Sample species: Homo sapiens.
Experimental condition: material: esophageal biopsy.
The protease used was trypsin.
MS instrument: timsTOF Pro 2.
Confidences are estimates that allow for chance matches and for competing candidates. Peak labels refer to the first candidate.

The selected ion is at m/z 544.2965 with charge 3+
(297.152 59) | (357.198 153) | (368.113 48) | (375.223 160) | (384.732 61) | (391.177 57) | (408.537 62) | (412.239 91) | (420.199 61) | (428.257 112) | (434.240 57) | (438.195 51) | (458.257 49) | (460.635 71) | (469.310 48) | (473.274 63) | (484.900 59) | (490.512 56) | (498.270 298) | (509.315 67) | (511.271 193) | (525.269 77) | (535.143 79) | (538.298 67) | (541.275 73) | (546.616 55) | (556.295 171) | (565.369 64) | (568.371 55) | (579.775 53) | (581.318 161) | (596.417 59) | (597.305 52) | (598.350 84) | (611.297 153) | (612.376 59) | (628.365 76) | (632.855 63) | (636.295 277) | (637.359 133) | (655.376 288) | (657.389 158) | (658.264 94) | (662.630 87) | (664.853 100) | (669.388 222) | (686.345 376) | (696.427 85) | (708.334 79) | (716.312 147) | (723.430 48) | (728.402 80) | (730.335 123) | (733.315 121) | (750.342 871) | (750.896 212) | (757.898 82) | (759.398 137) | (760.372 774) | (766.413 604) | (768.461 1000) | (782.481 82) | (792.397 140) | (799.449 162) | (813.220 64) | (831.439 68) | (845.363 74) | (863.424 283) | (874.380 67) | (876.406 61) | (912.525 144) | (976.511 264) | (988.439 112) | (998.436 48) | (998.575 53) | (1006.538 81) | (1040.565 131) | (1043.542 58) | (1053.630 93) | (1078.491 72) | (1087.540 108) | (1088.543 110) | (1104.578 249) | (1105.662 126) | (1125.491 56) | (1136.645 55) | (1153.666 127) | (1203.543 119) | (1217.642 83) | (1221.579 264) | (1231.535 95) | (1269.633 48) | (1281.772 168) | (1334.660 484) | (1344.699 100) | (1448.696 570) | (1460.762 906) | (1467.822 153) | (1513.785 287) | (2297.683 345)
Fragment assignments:
- 768.461: b7
- 1460.762: y12
- 750.342: y6
- 766.413: y13 2+
- 686.345: y6-CH4SO
- 655.376: b6
- 1513.785: y13-H2O
- 863.424: y7
- 636.295: y5
- 976.511: y8
- 1104.578: y9
- 511.271: y13 3+
- 375.223: y3
- 637.359: b6-H2O
- 1040.565: y9-CH4SO
- 733.315: y6-NH3
- 1088.543: y9-NH3 isotope
- 1087.540: y9-NH3
- 664.853: y11-NH3 2+
- 1217.642: y10
- 757.898: y13-NH3 2+
- 509.315: b5-H2O
- 538.298: parent-H2O 3+
- 384.732: b7 2+
- 458.257: y4-CH4SO
Sequence: VADKIQLINNM[+15.9949]LDK
Estimated confidence: 99%
Could also be: nothing close
Chemical formula: C70H123N19O23S | Theoretical neutral mass: 1629.8760 Da | Precursor mass error: -5.1 ppm | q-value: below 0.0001 | Observed mass: 1629.868 Da